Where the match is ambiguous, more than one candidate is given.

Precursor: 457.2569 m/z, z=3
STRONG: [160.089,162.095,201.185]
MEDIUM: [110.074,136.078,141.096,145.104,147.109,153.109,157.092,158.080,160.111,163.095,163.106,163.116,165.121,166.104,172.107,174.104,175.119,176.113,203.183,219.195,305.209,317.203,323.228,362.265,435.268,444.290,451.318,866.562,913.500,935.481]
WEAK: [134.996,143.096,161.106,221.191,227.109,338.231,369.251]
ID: [+304.2054]-RSQSGDFLR (prob. 0.85)
Modifications: an iTRAQ 8-plex tag on the N-terminus | Molecular formula: C51[13C]7H96N19[15N]O18 | Calculated monoisotopic mass: 1368.7417 Da | Explained intensity: 7% | Backbone bonds with an ion: 2 of 8 | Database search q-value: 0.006 | From protein: Peptidyl-prolyl cis-trans isomerase FKBP9 (Fkbp9, Q9Z247) | Residues: 274-282 | Precursor neutral mass: 1368.749 Da | Order not fixed by the main ion series: R1-D6, F7-L8
Fragment assignments: y1 = 175.12; y3 = 435.27; b6 = 935.48

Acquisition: Sample source (organism): Mus musculus. Conditions of this sample: material: cultured fibroblast cells; time: 24 h treatment; medium: DMEM with 10% fetal bovine serum; mixed in run: normal NIH-3T3 and Ras-transformed NIH-3T3 cells treated with vehicle (DMSO), geldanamycin, PU-H71 or pochoxime A. The proteins were cleaved with trypsin. MS used: TripleTOF 5600.